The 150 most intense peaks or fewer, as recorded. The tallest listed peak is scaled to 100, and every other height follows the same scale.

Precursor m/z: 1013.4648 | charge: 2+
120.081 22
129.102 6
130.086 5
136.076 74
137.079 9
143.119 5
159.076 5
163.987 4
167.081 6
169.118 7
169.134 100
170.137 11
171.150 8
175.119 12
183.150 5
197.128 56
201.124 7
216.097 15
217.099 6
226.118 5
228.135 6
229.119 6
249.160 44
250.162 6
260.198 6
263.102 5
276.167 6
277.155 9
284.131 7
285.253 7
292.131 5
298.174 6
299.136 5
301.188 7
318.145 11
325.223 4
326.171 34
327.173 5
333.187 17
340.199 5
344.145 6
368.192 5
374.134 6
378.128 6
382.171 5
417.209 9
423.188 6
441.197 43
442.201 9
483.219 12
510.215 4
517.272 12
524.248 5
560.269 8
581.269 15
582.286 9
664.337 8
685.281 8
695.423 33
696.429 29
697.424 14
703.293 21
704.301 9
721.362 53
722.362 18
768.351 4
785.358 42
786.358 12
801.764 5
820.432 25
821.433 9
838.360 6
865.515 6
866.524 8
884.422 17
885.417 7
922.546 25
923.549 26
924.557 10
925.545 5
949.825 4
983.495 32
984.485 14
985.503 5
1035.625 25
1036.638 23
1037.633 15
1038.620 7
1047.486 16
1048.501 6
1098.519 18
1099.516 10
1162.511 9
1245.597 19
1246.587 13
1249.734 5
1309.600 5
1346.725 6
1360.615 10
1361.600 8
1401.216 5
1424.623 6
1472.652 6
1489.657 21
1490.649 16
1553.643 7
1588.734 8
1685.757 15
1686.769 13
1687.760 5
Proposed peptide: YIPVEDFDYVGFGTM(+15.99)TR, probability 99%
Mods: oxidation on M15
Formula: C93H132N20O29S
Monoisotopic mass: 2024.9190 Da
Precursor error: -1.9 ppm
Bond coverage: 12 of 16
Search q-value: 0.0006
Order taken from the database: Y1-I2, P3-V4, G11-F12, T14-M15
Peak identities:
175.119 y1
276.167 y2
524.248 y4
581.269 y5
785.358 y7
884.422 y8
1047.486 y9
1162.511 y10
1309.600 y11
1424.623 y12
1553.643 y13
277.155 b2
517.272 y5-CH4SO
664.337 y6-CH4SO
721.362 y7-CH4SO
820.432 y8-CH4SO
983.495 y9-CH4SO
1098.519 y10-CH4SO
1360.615 y12-CH4SO
1489.657 y13-CH4SO
1686.769 b15-CH4SO
249.160 a2
326.171 internal PVE
344.145 internal VED
378.128 internal DFD
441.197 internal PVED
703.293 internal PVEDFD
120.081 imm(F)
136.076 imm(Y)
137.079 imm(Y) iso1
250.162 a2 iso1
327.173 internal PVE iso1
442.201 internal PVED iso1
704.301 internal PVEDFD iso1
722.362 y7-CH4SO iso1
786.358 y7 iso1
821.433 y8-CH4SO iso1
1099.516 y10-CH4SO iso1
1490.649 y13-CH4SO iso1
1687.760 b15-CH4SO iso1

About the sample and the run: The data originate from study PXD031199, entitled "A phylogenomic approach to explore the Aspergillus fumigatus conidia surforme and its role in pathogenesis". Sample details: material: conidial surface peptides (trypsin shaving); medium: potato dextrose agar. Proteolytic enzyme: trypsin. Instrument of acquisition: Q Exactive HF.